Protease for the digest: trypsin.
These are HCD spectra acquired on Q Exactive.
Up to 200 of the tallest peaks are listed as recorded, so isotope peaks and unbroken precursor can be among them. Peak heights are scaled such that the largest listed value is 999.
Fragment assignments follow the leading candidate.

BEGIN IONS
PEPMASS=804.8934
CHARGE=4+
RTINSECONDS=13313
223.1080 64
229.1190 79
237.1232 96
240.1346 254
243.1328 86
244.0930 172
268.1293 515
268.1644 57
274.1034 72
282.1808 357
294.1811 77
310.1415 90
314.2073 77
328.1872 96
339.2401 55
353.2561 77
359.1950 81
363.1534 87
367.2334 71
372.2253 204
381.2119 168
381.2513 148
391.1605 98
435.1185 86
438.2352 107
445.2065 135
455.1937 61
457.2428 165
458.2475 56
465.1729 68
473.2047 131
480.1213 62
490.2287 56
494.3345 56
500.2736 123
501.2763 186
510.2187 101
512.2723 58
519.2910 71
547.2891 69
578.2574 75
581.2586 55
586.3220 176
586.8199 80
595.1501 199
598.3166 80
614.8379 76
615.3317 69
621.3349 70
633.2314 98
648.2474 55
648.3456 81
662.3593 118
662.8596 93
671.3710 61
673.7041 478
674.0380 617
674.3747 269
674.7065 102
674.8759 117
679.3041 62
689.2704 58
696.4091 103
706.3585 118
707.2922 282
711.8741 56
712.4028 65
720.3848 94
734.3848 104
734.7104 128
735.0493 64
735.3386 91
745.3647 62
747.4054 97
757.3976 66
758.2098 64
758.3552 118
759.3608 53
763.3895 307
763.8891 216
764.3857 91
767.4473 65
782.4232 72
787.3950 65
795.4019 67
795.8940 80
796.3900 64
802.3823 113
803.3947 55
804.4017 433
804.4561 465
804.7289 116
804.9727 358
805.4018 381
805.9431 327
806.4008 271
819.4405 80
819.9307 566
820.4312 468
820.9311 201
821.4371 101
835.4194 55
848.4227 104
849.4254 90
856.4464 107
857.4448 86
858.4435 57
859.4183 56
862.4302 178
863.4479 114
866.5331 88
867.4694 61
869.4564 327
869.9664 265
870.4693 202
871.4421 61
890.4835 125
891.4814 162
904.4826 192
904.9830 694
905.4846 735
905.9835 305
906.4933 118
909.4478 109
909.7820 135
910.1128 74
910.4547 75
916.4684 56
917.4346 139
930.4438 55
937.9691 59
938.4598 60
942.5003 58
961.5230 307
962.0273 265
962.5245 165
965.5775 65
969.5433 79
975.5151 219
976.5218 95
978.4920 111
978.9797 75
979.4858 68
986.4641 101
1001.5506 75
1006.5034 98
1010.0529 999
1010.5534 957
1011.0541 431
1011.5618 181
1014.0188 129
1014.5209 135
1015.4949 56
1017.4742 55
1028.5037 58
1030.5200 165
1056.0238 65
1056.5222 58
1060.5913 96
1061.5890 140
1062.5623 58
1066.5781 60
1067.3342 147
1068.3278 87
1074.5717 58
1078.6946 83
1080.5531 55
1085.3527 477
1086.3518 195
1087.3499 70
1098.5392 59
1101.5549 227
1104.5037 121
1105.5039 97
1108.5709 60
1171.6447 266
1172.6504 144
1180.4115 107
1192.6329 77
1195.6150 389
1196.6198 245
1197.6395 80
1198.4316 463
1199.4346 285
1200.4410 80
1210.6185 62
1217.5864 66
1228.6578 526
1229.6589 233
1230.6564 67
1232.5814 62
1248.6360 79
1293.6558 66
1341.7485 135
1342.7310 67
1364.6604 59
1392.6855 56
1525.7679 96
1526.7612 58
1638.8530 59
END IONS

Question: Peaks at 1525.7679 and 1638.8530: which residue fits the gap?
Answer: The gap equals 113.0851 and corresponds to leucine or isoleucine (L/I), which has a residue mass of 113.0841.

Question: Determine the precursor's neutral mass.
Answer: That works out to 3215.544 Da: (m/z − 1.00728) × 4.

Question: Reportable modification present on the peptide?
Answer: The answer is yes: carbamidomethylation on C5 and oxidation on M6.

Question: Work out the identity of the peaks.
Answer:
294.18  y2
457.24  y3
735.34  y5
848.42  y6
1195.62  y9
598.32  y9^2+
662.36  y10^2+
1525.77  y12
763.39  y12^2+
1638.85  y13
819.93  y13^2+
869.46  y14^2+
904.98  y15^2+
961.52  y16^2+
1010.05  y17^2+
673.70  y17^3+
909.45  y23^3+
1085.35  b9
1198.43  b10
1080.55  y8-H2O
1001.55  y17-NH3^2+
310.14  b3-H2O
473.20  b4-H2O
633.23  b5-H2O
1067.33  b9-H2O
282.18  int(PLA)
381.25  int(PLAV)
435.12  int(M(ox)GDD)
480.12  int(C(cam)M(ox)GD)
494.33  int(PLAVL)
458.25  y3 13C
662.86  y10^2+ 13C
674.04  y17^3+ 13C
674.37  y17^3+ 13C2
674.71  y17^3+ 13C3
763.89  y12^2+ 13C
764.39  y12^2+ 13C2
820.43  y13^2+ 13C
820.93  y13^2+ 13C2
821.44  y13^2+ 13C3
849.43  y6 13C
905.48  y15^2+ 13C
905.98  y15^2+ 13C2
906.49  y15^2+ 13C3
909.78  y23^3+ 13C
910.11  y23^3+ 13C2
910.45  y23^3+ 13C3
962.03  y16^2+ 13C
962.52  y16^2+ 13C2
1010.55  y17^2+ 13C
1011.05  y17^2+ 13C2
1011.56  y17^2+ 13C3
1086.35  b9 13C
1087.35  b9 13C2
1196.62  y9 13C
1199.43  b10 13C
1200.44  b10 13C2
1526.76  y12 13C

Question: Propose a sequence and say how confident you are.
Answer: EPTYC(cam)M(ox)GDDIPLAVLSDKPHLLYDYFK [99%]